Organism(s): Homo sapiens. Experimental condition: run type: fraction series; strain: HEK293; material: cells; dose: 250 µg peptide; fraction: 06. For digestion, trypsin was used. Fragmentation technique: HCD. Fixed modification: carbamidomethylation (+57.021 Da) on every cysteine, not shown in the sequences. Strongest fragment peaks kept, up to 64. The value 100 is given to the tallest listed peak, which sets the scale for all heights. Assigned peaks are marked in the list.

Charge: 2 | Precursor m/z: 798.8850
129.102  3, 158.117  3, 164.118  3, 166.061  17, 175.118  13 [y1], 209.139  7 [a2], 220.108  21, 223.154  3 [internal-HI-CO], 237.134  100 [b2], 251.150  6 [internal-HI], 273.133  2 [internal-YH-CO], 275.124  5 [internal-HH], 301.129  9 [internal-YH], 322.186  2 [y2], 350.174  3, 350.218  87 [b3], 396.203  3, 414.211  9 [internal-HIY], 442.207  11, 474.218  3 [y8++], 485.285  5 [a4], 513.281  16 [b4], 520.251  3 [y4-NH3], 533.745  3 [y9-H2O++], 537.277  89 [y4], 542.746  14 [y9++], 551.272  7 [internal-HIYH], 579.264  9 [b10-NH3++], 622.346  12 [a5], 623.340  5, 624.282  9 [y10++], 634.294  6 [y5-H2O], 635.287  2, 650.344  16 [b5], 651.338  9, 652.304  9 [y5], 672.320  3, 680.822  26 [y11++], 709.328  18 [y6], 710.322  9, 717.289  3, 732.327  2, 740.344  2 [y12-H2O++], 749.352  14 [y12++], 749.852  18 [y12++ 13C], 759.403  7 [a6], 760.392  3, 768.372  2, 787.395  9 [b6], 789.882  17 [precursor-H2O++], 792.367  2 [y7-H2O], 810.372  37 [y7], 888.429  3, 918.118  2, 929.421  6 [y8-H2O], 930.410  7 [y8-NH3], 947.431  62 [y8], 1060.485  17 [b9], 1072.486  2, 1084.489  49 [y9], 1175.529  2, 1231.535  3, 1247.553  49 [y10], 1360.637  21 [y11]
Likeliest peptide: VHIYHHTGN[Deamidated]NTFR [high, 99%]
Molecular formula: C71H101N23O20
Theoretical neutral mass: 1595.7593 Da
Matched intensity: 88%
From protein: Protein enabled homolog (ENAH, Q8N8S7)
Position in protein: 35-47
Organism: Homo sapiens
Residues the ladder does not order: N10-T11